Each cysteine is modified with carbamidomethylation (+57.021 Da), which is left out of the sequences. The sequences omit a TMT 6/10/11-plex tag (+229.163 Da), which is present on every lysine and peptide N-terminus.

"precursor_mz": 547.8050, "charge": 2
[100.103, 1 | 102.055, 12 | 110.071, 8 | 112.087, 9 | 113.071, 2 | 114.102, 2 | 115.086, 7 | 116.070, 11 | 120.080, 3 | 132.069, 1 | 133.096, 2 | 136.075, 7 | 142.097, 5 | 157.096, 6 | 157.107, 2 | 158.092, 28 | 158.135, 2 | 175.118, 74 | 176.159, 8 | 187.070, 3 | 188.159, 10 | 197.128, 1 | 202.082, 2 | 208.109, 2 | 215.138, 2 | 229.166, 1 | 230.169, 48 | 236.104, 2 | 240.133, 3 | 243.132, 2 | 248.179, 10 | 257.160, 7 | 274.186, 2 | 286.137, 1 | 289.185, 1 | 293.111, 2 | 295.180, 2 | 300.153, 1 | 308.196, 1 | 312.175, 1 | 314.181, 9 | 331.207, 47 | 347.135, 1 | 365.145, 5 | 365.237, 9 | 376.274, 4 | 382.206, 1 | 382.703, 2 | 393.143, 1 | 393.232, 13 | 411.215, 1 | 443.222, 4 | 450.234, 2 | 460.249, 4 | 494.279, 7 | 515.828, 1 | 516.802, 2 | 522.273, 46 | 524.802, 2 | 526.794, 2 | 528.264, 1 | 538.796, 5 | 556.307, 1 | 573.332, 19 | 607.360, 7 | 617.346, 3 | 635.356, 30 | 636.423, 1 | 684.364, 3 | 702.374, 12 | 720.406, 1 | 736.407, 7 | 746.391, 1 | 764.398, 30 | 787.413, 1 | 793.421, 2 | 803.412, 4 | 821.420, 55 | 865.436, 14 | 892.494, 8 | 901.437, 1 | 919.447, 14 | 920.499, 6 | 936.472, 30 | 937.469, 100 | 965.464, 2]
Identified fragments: 102.055 is immonium E | 112.087 is immonium R-NH3 | 136.075 is immonium Y | 157.096 is int GV | 157.107 is y1-H2O | 158.092 is y1-NH3 | 175.118 is y1 | 187.070 is int EG | 215.138 is int EI-CO | 230.169 is intact tag | 243.132 is int EI | 257.160 is y2-NH3 | 274.186 is y2 | 286.137 is int EGV | 300.153 is int IEG | 314.181 is y3-NH3 | 331.207 is y3 | 365.237 is a1 | 393.232 is b1 | 443.222 is y4-NH3 | 460.249 is y4 | 494.279 is a2 | 522.273 is b2 | 538.796 is prec-H2O²⁺ | 556.307 is y5-NH3 | 573.332 is y5 | 607.360 is a3 | 617.346 is b3-H2O | 635.356 is b3 | 684.364 is y6-H2O | 702.374 is y6 | 736.407 is a4 | 746.391 is b4-H2O | 764.398 is b4 | 793.421 is a5 | 803.412 is b5-H2O | 821.420 is b5
Interpretation: YEIEGVR
Certainty: 0.99
Not ruled out: nothing close
Modifications: only the fixed ones
Molecular formula: C46[13C]4H80N11[15N]O15
Monoisotopic mass: 1093.5971 Da
Mass error: -1.5 ppm
Explained intensity: 64%
Cleavages seen: 6 of 6
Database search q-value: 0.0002
Residues the ladder does not order: none

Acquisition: The sample is from Nematostella vectensis. Sample details: material: decellularized mesoglea (extracellular matrix). Proteolytic enzyme: trypsin. Analysis was carried out on Q Exactive.